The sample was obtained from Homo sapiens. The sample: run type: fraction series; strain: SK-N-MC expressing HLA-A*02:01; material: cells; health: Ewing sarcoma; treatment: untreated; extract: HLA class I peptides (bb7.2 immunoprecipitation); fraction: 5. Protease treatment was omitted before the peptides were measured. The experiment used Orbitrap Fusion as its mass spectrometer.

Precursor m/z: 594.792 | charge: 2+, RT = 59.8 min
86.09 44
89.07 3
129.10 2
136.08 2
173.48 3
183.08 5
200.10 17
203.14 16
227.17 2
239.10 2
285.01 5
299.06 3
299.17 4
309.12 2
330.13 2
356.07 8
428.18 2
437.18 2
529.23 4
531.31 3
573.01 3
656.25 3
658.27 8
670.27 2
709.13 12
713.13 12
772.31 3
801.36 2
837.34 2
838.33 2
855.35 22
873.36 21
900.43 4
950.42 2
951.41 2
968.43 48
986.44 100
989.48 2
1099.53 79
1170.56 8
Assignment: AQVDDEGGTLIA
Probability correct: 99%
Molecular formula: C49H81N13O21
Theoretical neutral mass: 1187.5670 Da
Share of listed intensity explained: 81%
Bond coverage: 8 of 11
Protein match: Zinc finger FYVE domain-containing protein 1 (ZFYVE1, Q9HBF4)
Residues: 667-678
Residues whose order the peaks leave open: A1-Q2
Peaks accounted for: b10 = 986.44; b11 = 1099.53; b10-H2O = 968.43; L/I immonium = 86.09; b9-H2O = 855.35; b9 = 873.36; b2 = 200.10; y2 = 203.14; b6 = 658.27; b2-NH3 = 183.08; b3 = 299.17; b5 = 529.23; y6 = 531.31; b8 = 772.31; int LI = 227.17; int VDD = 330.13; y10 = 989.48